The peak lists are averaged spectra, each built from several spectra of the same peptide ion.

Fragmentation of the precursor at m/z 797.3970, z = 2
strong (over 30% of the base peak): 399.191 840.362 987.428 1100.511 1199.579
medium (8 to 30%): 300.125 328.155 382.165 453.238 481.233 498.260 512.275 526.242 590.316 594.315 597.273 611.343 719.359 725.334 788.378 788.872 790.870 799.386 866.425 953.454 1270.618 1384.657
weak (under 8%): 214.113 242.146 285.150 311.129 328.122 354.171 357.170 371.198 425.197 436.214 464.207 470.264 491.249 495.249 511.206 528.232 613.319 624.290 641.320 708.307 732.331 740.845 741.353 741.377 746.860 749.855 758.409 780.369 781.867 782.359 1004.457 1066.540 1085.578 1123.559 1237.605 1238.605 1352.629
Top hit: LQDNGLSFEVNTTR 99%
PTMs: none | Chemical formula: C67H108N20O25 | Matched intensity: 34% | Order taken from the database: N11-R14
Marked peaks:
m/z 987.428: b9-NH3
m/z 953.454: y8
m/z 788.872: prec-NH3++
m/z 866.425: y7
m/z 719.359: y6
m/z 788.378: prec-H2O++
m/z 590.316: y5
m/z 1352.629: y12
m/z 613.319: a6
m/z 425.197: y7-NH3++
m/z 741.353: y13++ isotope
m/z 491.249: y4
m/z 641.320: b6
m/z 511.206: b5-NH3
m/z 624.290: b6-NH3
m/z 242.146: b2
m/z 1123.559: y10
m/z 528.232: b5
m/z 1066.540: y9
m/z 740.845: y13++
m/z 357.170: b3
m/z 285.150: internal NGL
m/z 1238.605: y11 isotope
m/z 1237.605: y11
m/z 732.331: y13-NH3++
m/z 1004.457: b9

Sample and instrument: This one is from Zea mays. The method of fragmentation was CID.